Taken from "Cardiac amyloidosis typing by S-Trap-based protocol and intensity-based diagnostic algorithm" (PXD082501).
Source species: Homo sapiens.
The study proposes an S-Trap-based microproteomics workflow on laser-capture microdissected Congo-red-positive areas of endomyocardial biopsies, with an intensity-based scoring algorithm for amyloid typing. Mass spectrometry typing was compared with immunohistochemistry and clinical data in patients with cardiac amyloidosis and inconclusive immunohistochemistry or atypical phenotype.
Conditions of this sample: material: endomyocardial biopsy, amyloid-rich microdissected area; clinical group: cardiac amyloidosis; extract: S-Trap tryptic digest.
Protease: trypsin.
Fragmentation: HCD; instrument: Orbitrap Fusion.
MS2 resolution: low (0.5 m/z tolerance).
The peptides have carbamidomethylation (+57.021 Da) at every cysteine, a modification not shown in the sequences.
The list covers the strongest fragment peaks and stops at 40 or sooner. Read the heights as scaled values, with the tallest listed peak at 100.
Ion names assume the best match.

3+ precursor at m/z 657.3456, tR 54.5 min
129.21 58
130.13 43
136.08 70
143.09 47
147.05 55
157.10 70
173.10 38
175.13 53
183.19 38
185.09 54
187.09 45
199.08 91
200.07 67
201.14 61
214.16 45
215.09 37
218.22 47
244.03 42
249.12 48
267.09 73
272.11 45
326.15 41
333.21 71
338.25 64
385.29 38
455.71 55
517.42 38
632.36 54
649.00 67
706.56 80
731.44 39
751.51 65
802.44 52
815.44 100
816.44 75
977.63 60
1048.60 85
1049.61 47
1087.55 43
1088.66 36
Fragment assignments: 147.05 [y_1], 218.22 [y_2], 333.21 [y_3], 632.36 [y_6], 731.44 [y_7], 802.44 [y_8], 751.51 [y_14++], 185.09 [b_2], 157.10 [a_2]
Ranked matches: {"LAQRLQEAEEAVEAVN(deam)AK": "99%"}
Elemental formula: C83H140N24O31
Calculated monoisotopic mass: 1969.0116 Da
Explained intensity: 23%
Cleavages seen: 8 of 17
Observed mass: 1969.015 Da